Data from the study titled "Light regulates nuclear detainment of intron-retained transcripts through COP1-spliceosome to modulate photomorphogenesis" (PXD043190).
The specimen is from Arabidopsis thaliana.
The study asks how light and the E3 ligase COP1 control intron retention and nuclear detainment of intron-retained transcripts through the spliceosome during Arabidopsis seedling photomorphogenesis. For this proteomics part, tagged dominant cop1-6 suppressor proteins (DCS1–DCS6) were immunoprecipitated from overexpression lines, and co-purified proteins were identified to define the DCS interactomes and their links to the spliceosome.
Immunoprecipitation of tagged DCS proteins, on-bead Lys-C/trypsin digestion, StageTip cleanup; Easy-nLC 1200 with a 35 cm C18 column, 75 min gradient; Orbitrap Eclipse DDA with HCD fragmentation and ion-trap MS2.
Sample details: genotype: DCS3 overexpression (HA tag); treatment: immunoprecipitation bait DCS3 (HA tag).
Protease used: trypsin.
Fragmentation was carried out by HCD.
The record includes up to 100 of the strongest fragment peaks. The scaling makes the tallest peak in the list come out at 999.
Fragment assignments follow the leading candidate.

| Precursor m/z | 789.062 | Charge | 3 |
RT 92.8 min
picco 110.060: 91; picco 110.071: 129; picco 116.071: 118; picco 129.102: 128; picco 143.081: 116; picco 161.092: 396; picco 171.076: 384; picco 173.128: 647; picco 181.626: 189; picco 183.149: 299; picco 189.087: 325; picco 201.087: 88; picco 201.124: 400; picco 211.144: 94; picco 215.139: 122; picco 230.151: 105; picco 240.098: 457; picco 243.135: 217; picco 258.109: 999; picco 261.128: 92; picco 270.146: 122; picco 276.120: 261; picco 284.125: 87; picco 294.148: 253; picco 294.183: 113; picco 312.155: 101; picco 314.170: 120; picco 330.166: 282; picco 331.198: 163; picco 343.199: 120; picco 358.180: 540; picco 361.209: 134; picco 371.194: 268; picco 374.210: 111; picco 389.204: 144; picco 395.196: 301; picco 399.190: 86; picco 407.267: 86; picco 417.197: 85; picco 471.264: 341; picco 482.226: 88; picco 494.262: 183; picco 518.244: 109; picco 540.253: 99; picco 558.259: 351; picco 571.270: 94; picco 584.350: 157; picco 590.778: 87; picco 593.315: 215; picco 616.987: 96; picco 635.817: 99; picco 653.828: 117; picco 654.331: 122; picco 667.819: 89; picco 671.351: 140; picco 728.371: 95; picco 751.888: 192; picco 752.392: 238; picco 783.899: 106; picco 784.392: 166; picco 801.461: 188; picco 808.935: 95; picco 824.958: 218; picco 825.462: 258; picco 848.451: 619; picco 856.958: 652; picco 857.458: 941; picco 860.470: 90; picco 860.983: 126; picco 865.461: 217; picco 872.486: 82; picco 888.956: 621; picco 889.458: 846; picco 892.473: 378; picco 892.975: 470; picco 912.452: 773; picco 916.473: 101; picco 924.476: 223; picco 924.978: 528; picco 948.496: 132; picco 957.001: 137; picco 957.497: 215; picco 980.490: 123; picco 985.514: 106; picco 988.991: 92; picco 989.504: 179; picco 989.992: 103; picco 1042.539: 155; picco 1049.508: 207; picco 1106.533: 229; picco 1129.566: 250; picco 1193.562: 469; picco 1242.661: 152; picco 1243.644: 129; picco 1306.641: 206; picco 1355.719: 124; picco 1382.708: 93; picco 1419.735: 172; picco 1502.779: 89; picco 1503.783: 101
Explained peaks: 110.071 = imm(H) | 129.102 = y1-H2O+ | 161.092 = a2+ | 171.076 = b2-H2O+ | 189.087 = b2+ | 230.151 = y2-CH4SO+ | 258.109 = b3-H2O+ | 276.120 = b3+ | 294.148 = y2+ | 312.155 = int(SLE-H2O) | 314.170 = int(LEA) | 330.166 = int(SLE) | 331.198 = y3-CH4SO+ | 358.180 = int(PIM(+15.99)) | 361.209 = a4+ | 371.194 = b4-H2O+ | 374.210 = int(IM(+15.99)L) | 389.204 = b4+ | 395.196 = y3+ | 417.197 = int(SSLE) | 471.264 = int(PIM(+15.99)L) | 494.262 = y4-CH4SO+ | 518.244 = b5+ | 540.253 = y4-H2O+ | 558.259 = y4+ | 571.270 = b6-H2O+ | 584.350 = int(PIM(+15.99)LL) | 653.828 = y12++ | 654.331 = y12++ iso1 | 728.371 = y6+ | 848.451 = y8-CH4SO+ | 856.958 = y16-CH4SO++ | 857.458 = y16-CH4SO++ iso1 | 888.956 = y16++ | 889.458 = y16++ iso1 | 892.473 = y17-CH4SO++ | 892.975 = y17-CH4SO++ iso1 | 912.452 = y8+ | 924.476 = y17++ | 957.001 = y18-CH4SO++ | 957.497 = y18-CH4SO++ iso1 | 980.490 = y18-NH3++ | 985.514 = y9-CH4SO+ | 988.991 = y18++ | 1042.539 = y10-CH4SO+ | 1049.508 = y9+ | 1106.533 = y10+ | 1129.566 = y11-CH4SO+ | 1193.562 = y11+ | 1306.641 = y12+ | 1419.735 = y13+ | 1502.779 = y14-CH4SO+ | 1503.783 = y14-CH4SO+ iso1
ID: TSSLEAPIM(+15.99)LLSGHPSAVYTM(+15.99)K
Probability: 99%
Other candidates: none
Monoisotopic mass: 2364.1705 Da
Intensity explained: 66%
Bond coverage: 15 of 21
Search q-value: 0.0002
Precursor neutral mass: 2364.164 Da